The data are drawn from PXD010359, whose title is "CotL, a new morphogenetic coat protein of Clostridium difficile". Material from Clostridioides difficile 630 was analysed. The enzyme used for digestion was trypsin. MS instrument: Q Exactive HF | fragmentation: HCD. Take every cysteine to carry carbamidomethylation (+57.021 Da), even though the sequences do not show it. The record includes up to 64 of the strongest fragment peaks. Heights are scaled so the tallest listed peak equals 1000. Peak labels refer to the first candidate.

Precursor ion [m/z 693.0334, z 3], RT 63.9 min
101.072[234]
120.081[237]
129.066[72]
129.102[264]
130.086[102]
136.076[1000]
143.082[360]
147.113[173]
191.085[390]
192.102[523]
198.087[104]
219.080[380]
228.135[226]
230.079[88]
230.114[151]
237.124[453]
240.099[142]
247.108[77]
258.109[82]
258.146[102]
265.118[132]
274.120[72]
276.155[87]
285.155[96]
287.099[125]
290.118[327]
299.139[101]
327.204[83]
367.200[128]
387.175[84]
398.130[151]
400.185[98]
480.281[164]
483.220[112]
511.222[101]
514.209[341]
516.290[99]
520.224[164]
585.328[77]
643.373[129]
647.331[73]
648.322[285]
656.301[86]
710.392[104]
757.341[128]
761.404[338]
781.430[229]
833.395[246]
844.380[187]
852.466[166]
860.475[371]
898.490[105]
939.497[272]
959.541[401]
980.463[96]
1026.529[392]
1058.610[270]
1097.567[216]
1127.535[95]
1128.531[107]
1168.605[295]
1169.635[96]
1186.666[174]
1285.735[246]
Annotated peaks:
| m/z | ion |
|---|---|
| 136.076 | imm Y |
| 237.124 | a2 |
| 959.541 | y8 |
| 860.475 | y7 |
| 761.404 | y6 |
| 648.322 | y5 |
| 1058.610 | y9 |
| 129.102 | y1-H2O |
| 1285.735 | y11 |
| 101.072 | imm Q |
| 1186.666 | y10 |
| 147.113 | y1 |
| 480.281 | y8++ |
| 520.224 | y4 |
| 265.118 | b2 |
| 643.373 | y11++ |
| 287.099 | DNG internal |
| 130.086 | y1-NH3 |
| 258.146 | y2-H2O |
| 400.185 | DNGI internal |
| 1169.635 | y10-NH3 |
| 285.155 | NGI internal |
| 276.155 | y2 |
| 327.204 | VQV internal |
| 585.328 | y10-NH3++ |
| 247.108 | b2-H2O |
Match: YTQDNGIVQVVVLKDEEK, probability 99%
PTMs: none
Molecular formula: C91H149N23O32
Mass error: +2.2 ppm
Bond coverage: 11 of 17
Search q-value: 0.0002
From protein: histidine kinase (CD630_26370, Q182X0)
Residues: 333-350
Taxon: Clostridioides difficile
Stretches of unproven order: Y1-T2, Q3-I7, D15-E16
Likely co-fragmented peptide: SMAASSAAMVLGYK (2+), giving b2 219.080, b3 290.118, y3 367.200, y6 710.392, y7 781.430, y8 852.466, y9 939.497, y10 1026.529, y11 1097.567, y12 1168.605